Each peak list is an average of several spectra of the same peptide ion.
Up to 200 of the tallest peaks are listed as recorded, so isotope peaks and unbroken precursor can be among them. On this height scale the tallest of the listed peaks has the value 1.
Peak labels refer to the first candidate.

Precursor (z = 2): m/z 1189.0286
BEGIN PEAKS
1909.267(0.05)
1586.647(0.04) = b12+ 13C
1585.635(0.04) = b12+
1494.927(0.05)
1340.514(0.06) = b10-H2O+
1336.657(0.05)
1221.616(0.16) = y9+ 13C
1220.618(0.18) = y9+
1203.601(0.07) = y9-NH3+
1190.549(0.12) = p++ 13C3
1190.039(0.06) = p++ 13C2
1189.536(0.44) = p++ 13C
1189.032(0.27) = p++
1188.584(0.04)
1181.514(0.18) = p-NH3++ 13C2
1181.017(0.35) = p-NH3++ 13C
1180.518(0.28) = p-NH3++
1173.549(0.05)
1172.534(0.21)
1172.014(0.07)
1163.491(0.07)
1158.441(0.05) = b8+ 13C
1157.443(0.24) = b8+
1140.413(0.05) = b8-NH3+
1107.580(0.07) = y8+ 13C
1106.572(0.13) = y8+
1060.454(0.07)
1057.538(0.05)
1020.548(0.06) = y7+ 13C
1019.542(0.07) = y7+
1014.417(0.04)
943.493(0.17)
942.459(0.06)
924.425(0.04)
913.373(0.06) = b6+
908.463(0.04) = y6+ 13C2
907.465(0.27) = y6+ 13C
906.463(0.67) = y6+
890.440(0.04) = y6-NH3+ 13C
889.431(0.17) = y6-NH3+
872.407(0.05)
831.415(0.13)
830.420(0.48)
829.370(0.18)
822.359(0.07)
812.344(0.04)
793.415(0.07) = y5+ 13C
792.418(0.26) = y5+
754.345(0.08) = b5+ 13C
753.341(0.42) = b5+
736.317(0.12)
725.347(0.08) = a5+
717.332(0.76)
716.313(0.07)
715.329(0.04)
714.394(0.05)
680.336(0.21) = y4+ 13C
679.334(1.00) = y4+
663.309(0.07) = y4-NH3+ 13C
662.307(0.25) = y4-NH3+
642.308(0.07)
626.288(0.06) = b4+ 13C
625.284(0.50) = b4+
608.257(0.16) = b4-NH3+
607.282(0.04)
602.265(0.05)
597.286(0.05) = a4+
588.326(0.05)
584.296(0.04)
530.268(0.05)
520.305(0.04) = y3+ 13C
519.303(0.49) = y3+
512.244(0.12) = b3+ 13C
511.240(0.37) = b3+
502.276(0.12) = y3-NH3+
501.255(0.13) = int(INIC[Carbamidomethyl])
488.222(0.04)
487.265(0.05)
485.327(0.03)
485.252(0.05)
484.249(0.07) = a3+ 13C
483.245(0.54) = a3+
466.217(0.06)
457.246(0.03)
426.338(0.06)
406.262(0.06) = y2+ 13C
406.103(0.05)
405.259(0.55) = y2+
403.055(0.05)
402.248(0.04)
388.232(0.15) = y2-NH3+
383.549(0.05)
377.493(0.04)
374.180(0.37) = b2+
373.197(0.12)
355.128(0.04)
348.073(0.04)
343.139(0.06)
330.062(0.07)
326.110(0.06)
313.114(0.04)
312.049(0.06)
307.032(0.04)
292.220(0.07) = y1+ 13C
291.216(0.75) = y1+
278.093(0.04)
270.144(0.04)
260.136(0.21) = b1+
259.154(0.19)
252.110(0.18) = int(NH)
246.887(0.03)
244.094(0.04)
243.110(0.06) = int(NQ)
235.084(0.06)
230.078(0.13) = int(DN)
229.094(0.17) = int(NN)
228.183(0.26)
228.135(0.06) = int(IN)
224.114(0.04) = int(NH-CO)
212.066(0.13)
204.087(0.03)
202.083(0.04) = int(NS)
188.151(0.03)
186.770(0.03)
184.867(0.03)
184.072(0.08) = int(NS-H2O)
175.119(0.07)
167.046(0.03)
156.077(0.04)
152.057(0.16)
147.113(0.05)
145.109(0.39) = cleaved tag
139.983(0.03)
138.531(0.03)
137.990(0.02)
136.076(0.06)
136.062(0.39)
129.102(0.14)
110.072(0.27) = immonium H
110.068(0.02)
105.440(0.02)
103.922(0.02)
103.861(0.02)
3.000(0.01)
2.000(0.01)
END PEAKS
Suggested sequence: [iTRAQ4plex]-DNHNQC[Carbamidomethyl]EDNSINIC[Carbamidomethyl]NNK[iTRAQ4plex] (0.99)
Monoisotopic mass: 2376.0426 Da | Share of listed intensity explained: 67% | Cleavages seen: 15 of 16 | Order not shown by the fragments: E7-D8

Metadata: Biological source: Plasmodium falciparum. Note that fragmentation was by HCD.